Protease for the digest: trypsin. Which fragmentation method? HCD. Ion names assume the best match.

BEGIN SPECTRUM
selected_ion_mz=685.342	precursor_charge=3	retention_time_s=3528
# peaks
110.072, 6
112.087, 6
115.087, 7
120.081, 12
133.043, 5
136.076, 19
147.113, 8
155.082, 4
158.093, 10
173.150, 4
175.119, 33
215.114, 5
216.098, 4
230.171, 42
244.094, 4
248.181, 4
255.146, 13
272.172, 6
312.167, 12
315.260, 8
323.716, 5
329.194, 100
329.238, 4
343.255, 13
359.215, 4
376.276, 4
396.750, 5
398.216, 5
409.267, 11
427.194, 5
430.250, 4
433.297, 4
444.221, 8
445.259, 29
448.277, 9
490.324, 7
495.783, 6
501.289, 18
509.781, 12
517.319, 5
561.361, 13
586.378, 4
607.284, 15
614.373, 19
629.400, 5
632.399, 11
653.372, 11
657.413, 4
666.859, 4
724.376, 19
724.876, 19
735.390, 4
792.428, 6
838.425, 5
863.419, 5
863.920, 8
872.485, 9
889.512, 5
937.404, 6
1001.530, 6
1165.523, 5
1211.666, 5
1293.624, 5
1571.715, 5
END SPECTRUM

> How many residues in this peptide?
Peptide length = 15 residues.

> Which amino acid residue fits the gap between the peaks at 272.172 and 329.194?
Delta = 57.022; match: glycine (G) (residue mass 57.021).

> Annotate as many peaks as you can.
y3 = 329.194 | whole tag = 230.171 | y1 = 175.119 | b5++ = 445.259 | b10++ isotope = 724.876 | Imm-Y = 136.076 | b10++ = 724.376 | y5 = 607.284 | y2-NH3 = 255.146 | b1 = 343.255 | y3-NH3 = 312.167 | b6++ = 509.781 | Imm-F = 120.081 | y1-NH3 = 158.093 | b5-NH3 = 872.485 | y4 = 444.221 | b12++ isotope = 863.920 | a1 = 315.260 | b2 = 490.324 | b6-NH3 = 1001.530 | y2 = 272.172 | Imm-R-NH3 = 112.087 | y8 = 937.404 | b3-NH3 = 629.400 | b12++ = 863.419 | b5 = 889.512 | b3++ = 323.716 | y10 = 1165.523 | y4-NH3 = 427.194 | SQ internal = 216.098 | b9++ = 666.859 | GP internal = 155.082 | QD internal = 244.094

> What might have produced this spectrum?
(+229.16)-IFRQDEVSQDYN(+0.98)GPR
Confidence: 0.99

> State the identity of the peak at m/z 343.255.
What appears at m/z 343.255 is b1, namely the first residue (I), charge 1+.

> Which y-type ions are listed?
y1, y2, y3, y4, y5, y8 and y10.

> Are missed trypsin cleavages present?
Uncut after R3; total 1.

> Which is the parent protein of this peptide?
Protein disulfide-isomerase (Q9TWZ1), residues 103 to 117 (shared; other genes: 1).